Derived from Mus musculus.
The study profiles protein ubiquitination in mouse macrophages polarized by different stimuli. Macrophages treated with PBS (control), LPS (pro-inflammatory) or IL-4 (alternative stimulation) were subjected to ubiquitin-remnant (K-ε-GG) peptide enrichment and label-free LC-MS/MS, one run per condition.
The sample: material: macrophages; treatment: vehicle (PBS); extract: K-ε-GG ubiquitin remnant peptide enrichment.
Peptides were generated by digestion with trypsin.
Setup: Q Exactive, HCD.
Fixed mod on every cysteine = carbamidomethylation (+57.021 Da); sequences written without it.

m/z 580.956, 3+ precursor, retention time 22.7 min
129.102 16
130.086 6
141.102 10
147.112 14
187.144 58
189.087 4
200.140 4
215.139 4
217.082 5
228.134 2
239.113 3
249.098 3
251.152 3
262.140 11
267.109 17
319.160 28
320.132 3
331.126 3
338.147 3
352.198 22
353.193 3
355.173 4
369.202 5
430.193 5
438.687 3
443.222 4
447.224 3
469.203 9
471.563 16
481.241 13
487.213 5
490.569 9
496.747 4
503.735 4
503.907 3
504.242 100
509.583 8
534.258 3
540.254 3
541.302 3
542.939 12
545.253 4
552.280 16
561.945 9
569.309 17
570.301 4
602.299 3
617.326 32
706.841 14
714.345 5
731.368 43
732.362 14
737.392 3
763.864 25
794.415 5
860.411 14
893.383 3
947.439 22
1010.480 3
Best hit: TLHEAK[+114.0429]SENLGQGDK
Assignment confidence: secure, 99%
Modified residues: a diglycine remnant of ubiquitin on K6
Molecular formula: C71H117N23O28
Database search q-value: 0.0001
Protein's organism: Mus musculus
Precursor neutral mass: 1739.846 Da
Stretches of unproven order: T1-L2
Peak annotations: 147.112 y1 | 262.140 y2 | 319.160 y3 | 447.224 y4 | 504.242 y5 | 617.326 y6 | 731.368 y7 | 860.411 y8 | 947.439 y9 | 763.864 y13++ | 215.139 b2 | 352.198 b3 | 481.241 b4 | 552.280 b5 | 794.415 b6 | 129.102 y1-H2O | 130.086 y1-NH3 | 430.193 y4-NH3 | 487.213 y5-NH3 | 714.345 y7-NH3 | 496.747 b8-H2O++ | 187.144 a2 | 189.087 int SE-CO | 200.140 int NL-CO | 217.082 int SE | 228.134 int NL | 239.113 int HE-CO | 249.098 int HE-H2O | 251.152 int LH | 267.109 int HE | 331.126 int SEN | 338.147 int HEA | 443.222 int EAK[+114.0429]